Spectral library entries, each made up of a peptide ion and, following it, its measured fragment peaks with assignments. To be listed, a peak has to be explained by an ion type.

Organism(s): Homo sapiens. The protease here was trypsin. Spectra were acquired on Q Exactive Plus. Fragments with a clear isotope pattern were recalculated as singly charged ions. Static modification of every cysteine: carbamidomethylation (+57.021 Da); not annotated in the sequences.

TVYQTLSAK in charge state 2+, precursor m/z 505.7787
101.0713	6 (Imm-Q)
129.1023	28 (y1-18)
130.0863	8 (y1-17)
136.0757	19 (Imm-Y)
147.1126	17 (y1)
173.1284	88 (a2)
183.1128	3 (b2-18)
201.1230	23 (b2)
305.1823	7 (y3)
393.1779	4 (int YQT)
418.2652	3 (y4)
519.3152	15 (y5)
630.3471	3 (y6-17)
647.3732	12 (y6)
810.4353	100 (y7)
Assignment confidence: 99%